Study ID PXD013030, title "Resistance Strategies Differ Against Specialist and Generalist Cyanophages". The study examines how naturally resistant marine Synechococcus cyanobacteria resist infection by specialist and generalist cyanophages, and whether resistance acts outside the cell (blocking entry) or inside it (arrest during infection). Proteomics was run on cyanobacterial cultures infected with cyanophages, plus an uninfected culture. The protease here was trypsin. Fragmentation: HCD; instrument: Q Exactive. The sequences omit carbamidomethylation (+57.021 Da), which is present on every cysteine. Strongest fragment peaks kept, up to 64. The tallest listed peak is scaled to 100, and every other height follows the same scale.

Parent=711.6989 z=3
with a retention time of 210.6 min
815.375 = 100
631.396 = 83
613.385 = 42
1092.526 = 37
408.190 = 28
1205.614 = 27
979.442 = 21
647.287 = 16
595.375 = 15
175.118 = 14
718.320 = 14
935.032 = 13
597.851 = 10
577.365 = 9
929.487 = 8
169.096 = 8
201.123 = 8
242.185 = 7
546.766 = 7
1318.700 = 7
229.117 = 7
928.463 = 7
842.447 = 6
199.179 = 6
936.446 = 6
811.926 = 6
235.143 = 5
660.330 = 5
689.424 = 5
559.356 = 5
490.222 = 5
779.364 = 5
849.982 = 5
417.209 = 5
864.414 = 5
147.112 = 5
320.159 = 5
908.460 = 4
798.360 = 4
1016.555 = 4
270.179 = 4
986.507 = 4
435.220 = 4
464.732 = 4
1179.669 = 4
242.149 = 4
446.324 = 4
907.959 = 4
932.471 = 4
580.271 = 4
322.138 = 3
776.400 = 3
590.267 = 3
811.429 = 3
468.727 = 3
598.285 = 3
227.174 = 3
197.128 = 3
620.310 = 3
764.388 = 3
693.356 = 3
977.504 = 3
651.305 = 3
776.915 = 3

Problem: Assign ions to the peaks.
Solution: y1 (175.118); y4 (590.267); y5 (647.287); y6 (718.320); y7 (815.375); y7^2 (408.190); y8 (928.463); y8^2 (464.732); b2 (229.117); b6 (651.305); b7 (779.364); b9 (979.442); b9^2 (490.222); b10 (1092.526); b10^2 (546.766); b11 (1205.614); b12 (1318.700); a2 (201.123); PA internal (169.096); LL-CO internal (199.179); LL internal (227.174)

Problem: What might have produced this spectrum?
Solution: DLLDGHQAELLLPAGWNDR
Match confidence: 0.90
Lower-ranked matches: none in contention

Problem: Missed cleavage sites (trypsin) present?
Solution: Missed cleavages: none.

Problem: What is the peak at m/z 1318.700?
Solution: The ion b12 gives the peak at m/z 1318.700; it corresponds to the first 12 residues (DLLDGHQAELLL), charge 1+.

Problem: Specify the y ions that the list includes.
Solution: y1, y4, y5, y6, y7 and y8.

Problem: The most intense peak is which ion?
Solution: Peak at m/z 815.375, assigned y7: the last 7 residues (PAGWNDR), charge 1+.